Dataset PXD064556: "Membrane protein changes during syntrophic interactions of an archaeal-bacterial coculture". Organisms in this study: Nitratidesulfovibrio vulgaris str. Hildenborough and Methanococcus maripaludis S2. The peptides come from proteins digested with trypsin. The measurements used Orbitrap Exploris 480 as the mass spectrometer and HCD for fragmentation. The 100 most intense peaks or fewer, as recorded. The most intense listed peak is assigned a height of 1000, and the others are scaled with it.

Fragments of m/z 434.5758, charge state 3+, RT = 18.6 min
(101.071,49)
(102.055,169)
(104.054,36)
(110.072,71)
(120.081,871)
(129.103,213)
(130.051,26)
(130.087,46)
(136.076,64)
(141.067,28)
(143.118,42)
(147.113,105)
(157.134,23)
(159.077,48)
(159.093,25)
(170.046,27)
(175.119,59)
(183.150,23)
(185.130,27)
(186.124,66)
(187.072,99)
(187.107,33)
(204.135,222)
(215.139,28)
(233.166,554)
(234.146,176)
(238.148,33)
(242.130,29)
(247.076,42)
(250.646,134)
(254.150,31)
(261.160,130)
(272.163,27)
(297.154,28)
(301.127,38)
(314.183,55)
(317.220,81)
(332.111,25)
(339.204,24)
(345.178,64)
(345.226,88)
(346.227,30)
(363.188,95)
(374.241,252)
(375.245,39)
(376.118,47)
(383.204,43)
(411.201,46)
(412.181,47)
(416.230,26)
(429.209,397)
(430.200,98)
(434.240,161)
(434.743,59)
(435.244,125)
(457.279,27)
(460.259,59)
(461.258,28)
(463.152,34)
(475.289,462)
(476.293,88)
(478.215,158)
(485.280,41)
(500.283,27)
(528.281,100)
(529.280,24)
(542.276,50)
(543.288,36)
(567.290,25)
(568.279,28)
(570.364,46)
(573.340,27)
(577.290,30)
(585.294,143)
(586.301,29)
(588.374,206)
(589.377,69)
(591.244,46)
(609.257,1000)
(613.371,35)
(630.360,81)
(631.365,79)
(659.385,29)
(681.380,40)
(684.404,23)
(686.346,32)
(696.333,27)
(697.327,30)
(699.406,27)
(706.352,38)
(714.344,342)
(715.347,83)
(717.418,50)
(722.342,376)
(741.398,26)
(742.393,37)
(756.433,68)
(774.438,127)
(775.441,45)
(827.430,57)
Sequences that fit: {"KGQDVGELTGLGK": 0.99}
Mods: none
Calculated monoisotopic mass: 1300.6987 Da
Order taken from the database: K1-G2
Fragment annotation: 147.113 is y1, 204.135 is y2, 317.220 is y3, 374.241 is y4, 475.289 is y5, 238.148 is y5(2+), 588.374 is y6, 717.418 is y7, 774.438 is y8, 186.124 is b2, 314.183 is b3, 429.209 is b4, 528.281 is b5, 714.344 is b7, 827.430 is b8, 129.103 is y1-H2O, 130.087 is y1-NH3, 187.107 is y2-NH3, 457.279 is y5-H2O, 570.364 is y6-H2O, 699.406 is y7-H2O, 756.433 is y8-H2O, 297.154 is b3-NH3, 411.201 is b4-H2O, 412.181 is b4-NH3, 567.290 is b6-H2O, 568.279 is b6-NH3, 696.333 is b7-H2O, 500.283 is a5, 686.346 is a7, 254.150 is int LTG-H2O, 272.163 is int LTG, 101.071 is imm(Q), 102.055 is imm(E), 375.245 is y4+i, 476.293 is y5+i, 529.280 is b5+i, 589.377 is y6+i, 715.347 is b7+i, 775.441 is y8+i
Likely interfering peptide: FLMDESK [z=2] - 234.146 is y2, 261.160 is b2, 363.188 is y3, 478.215 is y4, 609.257 is y5, 722.342 is y6